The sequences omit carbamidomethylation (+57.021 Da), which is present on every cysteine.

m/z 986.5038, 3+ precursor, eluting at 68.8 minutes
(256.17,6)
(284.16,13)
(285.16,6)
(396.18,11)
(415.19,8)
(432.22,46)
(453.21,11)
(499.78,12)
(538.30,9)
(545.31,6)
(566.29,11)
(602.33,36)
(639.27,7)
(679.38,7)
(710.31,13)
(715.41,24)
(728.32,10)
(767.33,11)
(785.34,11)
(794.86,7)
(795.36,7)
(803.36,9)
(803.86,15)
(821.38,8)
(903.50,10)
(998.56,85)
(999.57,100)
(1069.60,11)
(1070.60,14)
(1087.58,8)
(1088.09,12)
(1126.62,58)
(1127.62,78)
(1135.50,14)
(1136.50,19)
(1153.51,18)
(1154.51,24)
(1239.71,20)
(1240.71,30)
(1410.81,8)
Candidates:
- GPSGEAGTAGPP[Oxidation]GTP[Oxidation]GPQGLLGAP[Oxidation]GILGLP[Oxidation]GSR (35%)
Precursor neutral mass: 2956.490 Da
Assignments: y10 13C at 999.57, y10 at 998.56, y12 13C at 1127.62, y12 at 1126.62, y4 at 432.22, y6 at 602.33, y13 13C at 1240.71, y7 at 715.41, b14 13C at 1154.51, y13 at 1239.71, b14-H2O 13C at 1136.50, b14 at 1153.51, b14-H2O at 1135.50, y11 13C at 1070.60, int. P[Oxidation]GI at 284.16, b9-H2O at 710.31, y10(2+) at 499.78, b10-H2O at 767.33, int. P[Oxidation]GPQGL at 566.29, y11 at 1069.60, b10 at 785.34, int. P[Oxidation]GPQG at 453.21, b9 at 728.32, y4-NH3 at 415.19, b8-H2O at 639.27, y5 at 545.31

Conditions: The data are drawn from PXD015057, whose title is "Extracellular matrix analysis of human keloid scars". Sample source (organism): Homo sapiens. Experimental condition: material: dermis (de-epithelialized skin); extract: 4 M guanidine hydrochloride (integral ECM fraction). The protein sample was treated with trypsin for digestion. Data were collected on Q Exactive.